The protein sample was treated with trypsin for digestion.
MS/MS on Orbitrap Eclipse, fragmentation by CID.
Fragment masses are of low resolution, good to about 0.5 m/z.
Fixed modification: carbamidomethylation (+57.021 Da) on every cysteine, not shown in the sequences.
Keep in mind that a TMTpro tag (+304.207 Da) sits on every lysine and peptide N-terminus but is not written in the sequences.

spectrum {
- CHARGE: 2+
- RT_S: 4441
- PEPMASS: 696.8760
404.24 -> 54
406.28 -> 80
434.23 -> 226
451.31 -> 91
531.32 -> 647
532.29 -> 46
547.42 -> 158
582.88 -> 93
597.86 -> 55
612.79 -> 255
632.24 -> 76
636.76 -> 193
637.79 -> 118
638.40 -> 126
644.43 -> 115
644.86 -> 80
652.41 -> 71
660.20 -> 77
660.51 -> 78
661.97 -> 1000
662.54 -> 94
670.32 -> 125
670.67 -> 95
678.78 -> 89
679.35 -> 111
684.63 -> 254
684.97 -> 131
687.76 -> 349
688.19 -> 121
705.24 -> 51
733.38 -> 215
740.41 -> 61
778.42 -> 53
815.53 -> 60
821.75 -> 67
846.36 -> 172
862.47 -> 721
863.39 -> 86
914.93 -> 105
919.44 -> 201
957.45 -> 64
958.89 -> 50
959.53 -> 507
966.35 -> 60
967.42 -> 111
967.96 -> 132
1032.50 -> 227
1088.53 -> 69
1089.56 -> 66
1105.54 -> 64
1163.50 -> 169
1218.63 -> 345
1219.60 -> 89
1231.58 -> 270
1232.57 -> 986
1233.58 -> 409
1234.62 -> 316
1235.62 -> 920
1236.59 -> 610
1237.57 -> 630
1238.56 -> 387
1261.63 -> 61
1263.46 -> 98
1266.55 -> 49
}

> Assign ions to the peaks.
ion	m/z
a1	406.28
b1	434.23
y5	531.32
y5+i	532.29
b2	547.42
y6	660.20
p-18(2+)	687.76
b3	733.38
y7	846.36
b4	862.47
b4+i	863.39
b5	919.44
y8	959.53
b6	1032.50
b7	1089.56
b8	1218.63
b8+i	1219.60

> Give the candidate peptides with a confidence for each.
ELWEGIGER (confidence 0.99)

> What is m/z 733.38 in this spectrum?
m/z 733.38 is labelled b3, which refers to the first 3 residues (ELW), charge 1+.

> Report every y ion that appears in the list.
y5, y6, y7 and y8.

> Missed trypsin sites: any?
No.